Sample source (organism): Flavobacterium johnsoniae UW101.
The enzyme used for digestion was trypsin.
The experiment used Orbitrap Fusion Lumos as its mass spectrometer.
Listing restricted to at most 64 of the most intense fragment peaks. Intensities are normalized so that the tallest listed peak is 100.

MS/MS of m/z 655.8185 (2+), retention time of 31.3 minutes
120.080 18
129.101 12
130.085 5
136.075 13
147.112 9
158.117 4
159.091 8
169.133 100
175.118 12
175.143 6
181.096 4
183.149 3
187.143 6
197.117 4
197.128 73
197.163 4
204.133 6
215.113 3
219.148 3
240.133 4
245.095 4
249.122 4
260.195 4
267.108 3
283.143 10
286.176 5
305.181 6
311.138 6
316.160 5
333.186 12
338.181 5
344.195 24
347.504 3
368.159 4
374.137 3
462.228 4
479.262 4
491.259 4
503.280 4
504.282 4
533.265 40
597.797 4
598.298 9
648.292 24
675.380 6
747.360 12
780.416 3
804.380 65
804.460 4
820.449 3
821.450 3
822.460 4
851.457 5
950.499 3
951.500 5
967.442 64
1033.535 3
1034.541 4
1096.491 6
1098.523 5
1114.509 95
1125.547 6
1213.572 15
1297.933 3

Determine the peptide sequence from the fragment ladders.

Precursor m/z 655.8185, charge 2+, neutral mass 1309.622 Da.

In the y series, reading runs from the C-terminus and begins at water plus a proton (19.018):
y1 175.118: +156.100 = R
y3 333.186: +158.068 = a mass that would fit A + S, or G + T
y4 462.228: +129.042 = E
y5 533.265: +71.037 = A
y6 648.292: +115.027 = D
y7 747.360: +99.068 = V
y8 804.380: +57.020 = G
y9 967.442: +163.062 = Y
y10 1114.509: +147.067 = F
y11 1213.572: +99.063 = V
Final y -> MH+: 97.06 = P

From a start of one proton (1.007), the b ions read from the N-terminal end:
b2 197.128: +196.121 = a mass that would fit P + V
b3 344.195: +147.067 = F

These steps get as far as PVFYGVDAE[158.068 Da]R, leaving the gaps open.

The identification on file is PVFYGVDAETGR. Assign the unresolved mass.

158.068: TG, 158.069 by calculation
Peptide mass: 1309.630 Da (calculated).

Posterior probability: 0.99
Ion assignments: 120.080 imm F, 136.075 imm Y, 169.133 a2, 175.118 y1, 197.128 b2, 215.113 y2-17, 283.143 internal FY-28, 311.138 internal FY, 316.160 y3-17, 333.186 y3, 344.195 b3, 368.159 internal FYG, 462.228 y4, 533.265 y5, 648.292 y6, 747.360 y7, 804.380 y8, 967.442 y9, 1096.491 y10-18, 1114.509 y10, 1213.572 y11